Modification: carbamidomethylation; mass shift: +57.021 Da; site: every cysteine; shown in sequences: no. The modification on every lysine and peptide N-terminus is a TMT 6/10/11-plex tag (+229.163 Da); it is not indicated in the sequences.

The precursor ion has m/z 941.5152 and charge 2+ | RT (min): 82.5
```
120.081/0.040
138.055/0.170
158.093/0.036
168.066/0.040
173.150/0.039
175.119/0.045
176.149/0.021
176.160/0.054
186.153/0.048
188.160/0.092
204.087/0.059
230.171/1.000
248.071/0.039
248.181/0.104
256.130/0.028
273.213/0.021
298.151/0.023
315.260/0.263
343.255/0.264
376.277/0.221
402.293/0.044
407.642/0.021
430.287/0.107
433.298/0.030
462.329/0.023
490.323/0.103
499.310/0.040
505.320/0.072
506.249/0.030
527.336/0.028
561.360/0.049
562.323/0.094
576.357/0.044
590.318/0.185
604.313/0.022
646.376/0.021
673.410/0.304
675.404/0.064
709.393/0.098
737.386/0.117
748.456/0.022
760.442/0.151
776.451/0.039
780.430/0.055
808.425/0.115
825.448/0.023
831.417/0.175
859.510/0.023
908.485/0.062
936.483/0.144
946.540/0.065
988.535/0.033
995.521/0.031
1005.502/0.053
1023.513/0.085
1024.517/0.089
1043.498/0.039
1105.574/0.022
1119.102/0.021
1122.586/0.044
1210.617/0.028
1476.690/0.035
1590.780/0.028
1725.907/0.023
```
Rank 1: LSCFAQSVSPAEK, firm
Mods: only the fixed ones
Elemental formula: C77[13C]8H138N18[15N]2O25S
Theoretical neutral mass: 1881.0072 Da
Mass error: +4.6 ppm
Intensity explained: 70%
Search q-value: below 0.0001
Measured neutral mass: 1881.016 Da
Order not fixed by the main ion series: none
Labelled peaks: 376.28 -> y1, 505.32 -> y2, 576.36 -> y3, 673.41 -> y4, 760.44 -> y5, 859.51 -> y6, 946.54 -> y7, 343.26 -> b1, 430.29 -> b2, 590.32 -> b3, 737.39 -> b4, 808.43 -> b5, 936.48 -> b6, 1023.51 -> b7, 1122.59 -> b8, 1005.50 -> b7-H2O, 315.26 -> a1, 402.29 -> a2, 562.32 -> a3, 709.39 -> a4, 780.43 -> a5, 908.49 -> a6, 995.52 -> a7, 248.07 -> internal SC, 256.13 -> internal SPA, 120.08 -> Imm-F, 230.17 -> intact tag, 1024.52 -> b7 iso1
Probable second peptide in the scan: IFANTPDSGCVLGM(+15.99)R, charge 2, m/z 941.97; its peaks: 175.12 -> y1, 490.32 -> b2, 561.36 -> b3, 675.40 -> b4, 776.45 -> b5, 988.54 -> b7

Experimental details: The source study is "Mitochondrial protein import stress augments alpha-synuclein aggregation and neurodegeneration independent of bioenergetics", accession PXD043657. This one is from Mus musculus. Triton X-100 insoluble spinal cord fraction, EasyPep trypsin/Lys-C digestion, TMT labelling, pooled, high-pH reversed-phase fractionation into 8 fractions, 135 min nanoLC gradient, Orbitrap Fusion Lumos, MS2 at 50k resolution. Sample conditions: material: spinal cord, Triton X-100 insoluble fraction; extract: 0.5% Triton X-100 insoluble fraction. The protease used was trypsin. Data were collected on Orbitrap Fusion Lumos.